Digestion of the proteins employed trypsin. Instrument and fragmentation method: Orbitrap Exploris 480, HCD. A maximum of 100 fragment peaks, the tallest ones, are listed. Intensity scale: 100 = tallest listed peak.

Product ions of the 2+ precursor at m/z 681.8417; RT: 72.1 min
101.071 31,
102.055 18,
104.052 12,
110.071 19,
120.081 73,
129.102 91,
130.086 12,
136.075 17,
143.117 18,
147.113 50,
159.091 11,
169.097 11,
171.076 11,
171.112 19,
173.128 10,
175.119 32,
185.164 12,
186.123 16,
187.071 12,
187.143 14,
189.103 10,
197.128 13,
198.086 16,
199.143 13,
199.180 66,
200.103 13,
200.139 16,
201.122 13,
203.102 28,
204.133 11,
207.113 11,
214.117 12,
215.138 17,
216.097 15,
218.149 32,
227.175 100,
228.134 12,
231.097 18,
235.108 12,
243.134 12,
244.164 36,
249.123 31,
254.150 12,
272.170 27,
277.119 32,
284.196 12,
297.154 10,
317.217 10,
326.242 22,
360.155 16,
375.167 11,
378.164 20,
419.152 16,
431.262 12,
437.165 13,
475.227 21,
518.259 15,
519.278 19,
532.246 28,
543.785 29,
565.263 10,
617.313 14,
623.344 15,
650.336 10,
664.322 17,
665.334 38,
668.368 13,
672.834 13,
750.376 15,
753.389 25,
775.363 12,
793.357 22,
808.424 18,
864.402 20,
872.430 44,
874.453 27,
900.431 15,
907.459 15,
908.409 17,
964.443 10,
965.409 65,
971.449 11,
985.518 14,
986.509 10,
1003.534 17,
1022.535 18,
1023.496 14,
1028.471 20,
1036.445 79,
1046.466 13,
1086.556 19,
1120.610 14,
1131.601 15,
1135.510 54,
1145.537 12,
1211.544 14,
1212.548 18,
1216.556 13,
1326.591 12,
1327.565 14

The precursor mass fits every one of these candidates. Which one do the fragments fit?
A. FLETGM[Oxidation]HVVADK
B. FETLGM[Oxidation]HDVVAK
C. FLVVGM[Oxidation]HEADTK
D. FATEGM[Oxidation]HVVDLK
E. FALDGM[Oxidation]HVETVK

B, FETLGM[Oxidation]HDVVAK.

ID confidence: confident, 99%
Peak annotations: 102.055 (E immonium), 104.052 (M immonium), 110.071 (H immonium), 120.081 (F immonium), 129.102 (y1-H2O), 130.086 (y1-NH3), 147.113 (y1), 200.139 (y2-H2O), 201.122 (y2-NH3), 218.149 (y2), 249.123 (a2), 277.119 (b2), 317.217 (y3), 360.155 (b3-H2O), 378.164 (b3), 543.785 (y10^2+), 668.368 (y6), 672.834 (precursor-H2O^2+), 872.430 (y8), 985.518 (y9), 1028.471 (b9-H2O), 1046.466 (b9), 1086.556 (y10), 1145.537 (b10), 1216.556 (b11)